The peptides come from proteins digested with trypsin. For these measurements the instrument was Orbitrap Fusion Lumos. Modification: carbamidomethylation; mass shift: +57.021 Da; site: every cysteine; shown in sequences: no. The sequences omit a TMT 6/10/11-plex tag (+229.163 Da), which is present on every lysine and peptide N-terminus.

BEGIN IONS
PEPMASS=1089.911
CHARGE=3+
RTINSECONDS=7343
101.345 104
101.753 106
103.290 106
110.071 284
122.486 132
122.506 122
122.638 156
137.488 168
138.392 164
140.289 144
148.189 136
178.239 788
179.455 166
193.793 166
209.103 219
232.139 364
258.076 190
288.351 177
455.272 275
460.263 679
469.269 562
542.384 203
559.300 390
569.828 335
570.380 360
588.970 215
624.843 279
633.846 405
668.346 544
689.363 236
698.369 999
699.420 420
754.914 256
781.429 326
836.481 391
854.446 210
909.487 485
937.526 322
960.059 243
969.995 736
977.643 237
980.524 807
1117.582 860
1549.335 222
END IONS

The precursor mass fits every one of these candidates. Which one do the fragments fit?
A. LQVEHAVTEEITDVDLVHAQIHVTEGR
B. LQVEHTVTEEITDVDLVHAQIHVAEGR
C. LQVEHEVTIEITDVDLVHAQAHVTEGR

Which one? B, LQVEHTVTEEITDVDLVHAQIHVAEGR.

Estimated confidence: almost certain, 99%
Ions assigned: 110.071 -> imm. H, 209.103 -> int. HA, 232.139 -> y2, 460.263 -> b6-H2O 2+, 469.269 -> b6 2+, 542.384 -> a3, 559.300 -> y10 2+, 570.380 -> b3, 624.843 -> b9-H2O 2+, 633.846 -> b9 2+, 668.346 -> y6, 689.363 -> b10-H2O 2+, 698.369 -> b10 2+, 699.420 -> b4, 754.914 -> b11 2+, 781.429 -> y7, 836.481 -> b5, 909.487 -> y8, 937.526 -> b6, 969.995 -> b15 2+, 980.524 -> y9, 1117.582 -> y10